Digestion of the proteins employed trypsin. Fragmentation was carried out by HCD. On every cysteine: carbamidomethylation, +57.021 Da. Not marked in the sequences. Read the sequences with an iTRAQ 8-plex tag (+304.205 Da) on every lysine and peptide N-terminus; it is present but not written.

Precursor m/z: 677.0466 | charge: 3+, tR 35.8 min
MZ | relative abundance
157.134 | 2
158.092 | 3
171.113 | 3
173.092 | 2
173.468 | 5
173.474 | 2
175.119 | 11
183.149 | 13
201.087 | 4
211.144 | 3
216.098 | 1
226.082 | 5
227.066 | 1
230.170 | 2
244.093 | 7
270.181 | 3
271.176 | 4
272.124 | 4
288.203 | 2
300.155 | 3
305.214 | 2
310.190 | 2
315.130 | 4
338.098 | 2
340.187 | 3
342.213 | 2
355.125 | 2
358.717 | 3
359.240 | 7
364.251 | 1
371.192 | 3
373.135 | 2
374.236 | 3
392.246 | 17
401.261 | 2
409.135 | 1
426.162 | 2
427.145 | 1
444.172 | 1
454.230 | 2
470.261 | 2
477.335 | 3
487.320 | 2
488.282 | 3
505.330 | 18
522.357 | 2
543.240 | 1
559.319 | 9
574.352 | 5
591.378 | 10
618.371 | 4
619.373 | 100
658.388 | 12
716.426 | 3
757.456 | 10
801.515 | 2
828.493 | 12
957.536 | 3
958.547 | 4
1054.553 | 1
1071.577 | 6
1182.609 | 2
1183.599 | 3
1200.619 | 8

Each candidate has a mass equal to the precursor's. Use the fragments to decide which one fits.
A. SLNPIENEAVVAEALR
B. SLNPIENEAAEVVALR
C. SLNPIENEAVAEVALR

SLNPIENEAVVAEALR, option A. Match counts for b and y ions: 16 for A, 13 for B and 14 for C.

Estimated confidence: secure, 99%
Peak assignments: y1-NH3 (158.092), int AV (171.113), int EA-CO (173.092), y1 (175.119), int PI-CO (183.149), int EA (201.087), int PI (211.144), int EN-CO (216.098), int EN-H2O (226.082), int EN (244.093), int AVV (270.181), y2-NH3 (271.176), int AEA (272.124), y2 (288.203), int EAV (300.155), intact tag (305.214), int NEA (315.130), int PIE (340.187), y3-NH3 (342.213), int ENE-H2O (355.125), y3 (359.240), a1 (364.251), int VAEA (371.192), int ENE (373.135), b1 (392.246), int ENEA (444.172), int NPIE (454.230), a2 (477.335), b2-H2O (487.320), y4 (488.282), b2 (505.330), y5 (559.319), a3 (591.378), b3 (619.373), y6 (658.388), b4 (716.426), y7 (757.456), y8 (828.493), y9 (957.536), b6 (958.547), y10 (1071.577), y11-H2O (1182.609), y11-H2O isotope (1183.599), y11 (1200.619)